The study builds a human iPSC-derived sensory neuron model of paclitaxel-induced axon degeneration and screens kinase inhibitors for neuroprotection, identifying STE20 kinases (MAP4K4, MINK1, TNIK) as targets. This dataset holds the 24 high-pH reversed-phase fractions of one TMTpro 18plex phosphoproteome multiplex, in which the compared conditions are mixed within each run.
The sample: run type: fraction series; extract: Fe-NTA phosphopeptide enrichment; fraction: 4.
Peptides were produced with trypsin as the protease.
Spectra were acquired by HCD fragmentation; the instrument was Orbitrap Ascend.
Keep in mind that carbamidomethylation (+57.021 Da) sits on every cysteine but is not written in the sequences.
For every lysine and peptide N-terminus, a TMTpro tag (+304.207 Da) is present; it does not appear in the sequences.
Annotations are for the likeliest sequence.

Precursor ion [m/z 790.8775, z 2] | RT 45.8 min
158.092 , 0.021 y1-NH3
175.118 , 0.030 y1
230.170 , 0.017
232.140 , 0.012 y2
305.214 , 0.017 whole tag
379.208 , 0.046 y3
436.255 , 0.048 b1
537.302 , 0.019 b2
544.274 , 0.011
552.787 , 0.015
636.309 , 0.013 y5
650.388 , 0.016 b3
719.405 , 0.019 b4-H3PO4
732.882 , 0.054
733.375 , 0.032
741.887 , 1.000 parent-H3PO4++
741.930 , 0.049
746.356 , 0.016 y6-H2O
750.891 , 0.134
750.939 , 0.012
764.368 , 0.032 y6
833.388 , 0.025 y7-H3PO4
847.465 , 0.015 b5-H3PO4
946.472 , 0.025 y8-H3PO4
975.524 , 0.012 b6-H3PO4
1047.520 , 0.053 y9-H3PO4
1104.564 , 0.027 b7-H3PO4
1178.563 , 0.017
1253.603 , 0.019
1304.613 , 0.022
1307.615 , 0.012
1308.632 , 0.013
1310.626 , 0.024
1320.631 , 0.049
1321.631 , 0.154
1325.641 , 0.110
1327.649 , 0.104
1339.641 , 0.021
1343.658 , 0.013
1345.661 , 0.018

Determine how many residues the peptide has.
The peptide is 10 residues long.

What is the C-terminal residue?
The residue is arginine (R).

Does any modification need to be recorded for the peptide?
Yes - phosphorylation on S4.

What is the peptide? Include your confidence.
MTIS[Phospho]QQEFGR
P(correct): 99%

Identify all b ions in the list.
b1, b2 and b3.

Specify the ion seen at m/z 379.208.
What appears at m/z 379.208 is y3, namely the last 3 residues (FGR), charge 1+.